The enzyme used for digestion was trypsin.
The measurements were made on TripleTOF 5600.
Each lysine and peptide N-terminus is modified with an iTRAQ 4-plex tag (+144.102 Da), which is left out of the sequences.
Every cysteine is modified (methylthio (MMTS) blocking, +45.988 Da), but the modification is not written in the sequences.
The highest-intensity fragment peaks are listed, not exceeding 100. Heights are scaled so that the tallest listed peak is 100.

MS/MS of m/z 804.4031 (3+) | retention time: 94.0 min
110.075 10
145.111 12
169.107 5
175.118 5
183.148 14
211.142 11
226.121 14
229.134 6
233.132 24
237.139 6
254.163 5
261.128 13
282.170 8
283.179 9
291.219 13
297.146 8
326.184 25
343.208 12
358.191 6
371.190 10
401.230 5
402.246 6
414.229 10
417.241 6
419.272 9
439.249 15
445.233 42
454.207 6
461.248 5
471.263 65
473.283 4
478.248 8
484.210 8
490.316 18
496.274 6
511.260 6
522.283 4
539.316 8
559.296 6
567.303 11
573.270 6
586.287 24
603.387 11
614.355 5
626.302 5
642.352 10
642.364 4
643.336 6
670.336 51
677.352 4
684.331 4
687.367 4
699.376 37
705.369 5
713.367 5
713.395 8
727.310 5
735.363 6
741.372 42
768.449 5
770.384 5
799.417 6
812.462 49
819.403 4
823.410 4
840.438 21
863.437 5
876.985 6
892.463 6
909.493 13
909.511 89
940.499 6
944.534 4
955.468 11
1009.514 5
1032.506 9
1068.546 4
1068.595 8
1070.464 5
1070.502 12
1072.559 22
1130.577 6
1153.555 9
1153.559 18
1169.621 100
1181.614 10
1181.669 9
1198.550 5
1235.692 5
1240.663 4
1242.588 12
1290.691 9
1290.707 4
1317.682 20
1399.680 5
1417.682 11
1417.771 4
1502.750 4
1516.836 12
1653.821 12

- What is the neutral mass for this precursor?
  With 1.00728 as the proton mass, (m/z − 1.00728) × 3 = 2410.187 Da.

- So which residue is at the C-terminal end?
  The residue is arginine (R).

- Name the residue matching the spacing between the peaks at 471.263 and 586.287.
  Gap 115.024: aspartate (D), residue mass 115.027.

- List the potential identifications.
  1. HYPQAVDDTAPYPLLDGAPAR [confident, 99%]

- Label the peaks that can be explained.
  175.118 (y1), 183.148 (internal PL-CO), 211.142 (internal PL), 229.134 (y2-NH3), 282.170 (b1), 326.184 (y3-NH3), 343.208 (y3), 371.190 (b5++), 417.241 (a2), 445.233 (b2), 471.263 (y5), 478.248 (b7++), 496.274 (internal PLLDG), 586.287 (y6), 670.336 (b4), 699.376 (y7), 741.372 (b5), 812.462 (y8), 823.410 (b6-NH3), 840.438 (b6), 909.511 (y9), 955.468 (b7), 1070.502 (b8), 1072.559 (y10), 1153.555 (b9-H2O), 1169.621 (y11), 1240.663 (y12), 1242.588 (b10), 1653.821 (y16-NH3)

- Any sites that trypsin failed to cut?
  No missed cleavages.